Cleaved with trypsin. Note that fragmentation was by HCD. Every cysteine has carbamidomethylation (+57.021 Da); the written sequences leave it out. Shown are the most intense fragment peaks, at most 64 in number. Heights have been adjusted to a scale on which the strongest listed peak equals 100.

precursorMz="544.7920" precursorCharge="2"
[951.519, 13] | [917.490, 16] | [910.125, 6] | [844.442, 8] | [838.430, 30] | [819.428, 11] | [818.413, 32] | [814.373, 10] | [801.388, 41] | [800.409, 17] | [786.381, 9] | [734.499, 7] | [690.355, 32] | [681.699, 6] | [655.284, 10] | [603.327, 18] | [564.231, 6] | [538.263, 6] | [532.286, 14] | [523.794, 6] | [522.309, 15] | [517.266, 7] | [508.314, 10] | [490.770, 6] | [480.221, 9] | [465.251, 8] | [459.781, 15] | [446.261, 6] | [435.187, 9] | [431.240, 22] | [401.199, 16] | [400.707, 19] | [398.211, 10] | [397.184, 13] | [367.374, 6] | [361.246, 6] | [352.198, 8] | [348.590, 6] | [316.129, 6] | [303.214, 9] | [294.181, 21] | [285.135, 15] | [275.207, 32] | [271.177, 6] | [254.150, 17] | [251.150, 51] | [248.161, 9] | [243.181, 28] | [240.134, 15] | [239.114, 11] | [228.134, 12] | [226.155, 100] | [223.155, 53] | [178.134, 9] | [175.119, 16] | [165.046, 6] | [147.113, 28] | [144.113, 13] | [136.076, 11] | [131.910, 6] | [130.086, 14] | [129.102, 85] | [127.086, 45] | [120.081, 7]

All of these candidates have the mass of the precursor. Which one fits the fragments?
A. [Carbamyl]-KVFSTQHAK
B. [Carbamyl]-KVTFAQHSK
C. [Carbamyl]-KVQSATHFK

Option C.

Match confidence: 0.90
Peaks accounted for: 120.081: Imm-F, 129.102: y1-H2O+, 130.086: y1-NH3+, 144.113: a1+, 147.113: y1+, 243.181: a2+, 254.150: b2-NH3+, 271.177: b2+, 294.181: y2+, 397.184: internal-SATH, 398.211: b7++, 400.707: y7-H2O++, 401.199: y7-NH3++, 431.240: y3+, 532.286: y4+, 603.327: y5+, 690.355: y6+, 800.409: y7-H2O+, 801.388: y7-NH3+, 818.413: y7+, 917.490: y8+